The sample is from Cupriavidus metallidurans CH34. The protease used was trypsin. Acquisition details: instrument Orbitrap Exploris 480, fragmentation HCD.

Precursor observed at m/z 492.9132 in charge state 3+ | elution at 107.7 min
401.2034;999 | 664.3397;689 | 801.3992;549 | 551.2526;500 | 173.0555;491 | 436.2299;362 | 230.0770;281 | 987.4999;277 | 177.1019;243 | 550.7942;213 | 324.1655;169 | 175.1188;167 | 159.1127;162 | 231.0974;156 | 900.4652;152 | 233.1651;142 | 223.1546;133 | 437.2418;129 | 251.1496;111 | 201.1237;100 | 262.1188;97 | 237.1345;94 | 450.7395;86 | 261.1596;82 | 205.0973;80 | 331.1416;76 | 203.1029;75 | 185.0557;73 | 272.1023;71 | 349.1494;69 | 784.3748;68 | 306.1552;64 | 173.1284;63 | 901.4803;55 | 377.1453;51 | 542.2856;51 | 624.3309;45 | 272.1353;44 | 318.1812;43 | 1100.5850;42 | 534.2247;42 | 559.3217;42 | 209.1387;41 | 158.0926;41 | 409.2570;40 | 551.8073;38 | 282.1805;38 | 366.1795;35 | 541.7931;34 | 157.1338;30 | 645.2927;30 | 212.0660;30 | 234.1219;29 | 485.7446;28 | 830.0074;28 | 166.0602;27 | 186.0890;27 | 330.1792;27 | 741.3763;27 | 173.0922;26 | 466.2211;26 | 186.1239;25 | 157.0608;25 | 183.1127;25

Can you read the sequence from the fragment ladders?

The precursor sits at m/z 492.9132 with charge 3+, so the neutral mass is 1475.718 Da.

y ladder from the C-terminus, baseline water + proton = 19.018:
y1 175.1188: +156.1010 = R
y3 436.2299: +261.1111 = maybe F + N; order not shown
y4 551.2526: +115.0227 = D
y5 664.3397: +113.0871 = L/I
y6 801.3992: +137.0595 = H
y7 900.4652: +99.0660 = V
y8 987.4999: +87.0347 = S
y9 1100.5850: +113.0851 = L/I
Gap between the last y ion and the whole peptide (MH+): 376.14 = a gap that this step does not resolve

The b-ion series, read from the N-terminus, with a start of 1.007 (one proton):
b2 173.0555: +172.0482 = maybe D + G; order not shown
b3 230.0770: +57.0215 = G
b4 377.1453: +147.0683 = F

From these steps alone: [172.0482 Da]GFLSVHLD[261.1111 Da]R. I and L are not distinguished.

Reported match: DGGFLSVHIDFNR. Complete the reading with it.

- DG: calculated 172.048, observed 172.0482
- FN: calculated 261.111, observed 261.1111
Its calculated mass is 1475.716 Da, and the precursor gives 1475.718.

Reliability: 99%
Peak labels:
ion	m/z
y1-NH3	158.09
b2	173.06
internal LS-CO	173.13
y1	175.12
internal GF-CO	177.10
internal LS-H2O	183.11
internal LS	201.12
internal GF	205.10
internal VH-CO	209.14
b3-H2O	212.07
internal HI-CO	223.15
b3	230.08
internal FL-CO	233.17
internal FN-CO	234.12
internal VH	237.13
internal HI	251.15
internal FL	261.16
internal FN	262.12
y2-NH3	272.14
internal SVH-H2O	306.16
internal GFL	318.18
internal SVH	324.17
a4	349.15
internal HID	366.18
b4	377.15
y6^2	401.20
y3	436.23
y7^2	450.74
y8-NH3^2	485.74
y4-NH3	534.22
y9-H2O^2	541.79
y9-NH3^2	542.29
y9^2	550.79
y4	551.25
y10^2	624.33
y5	664.34
y6-NH3	784.37
y6	801.40
y7	900.47
y8	987.50
y9	1100.59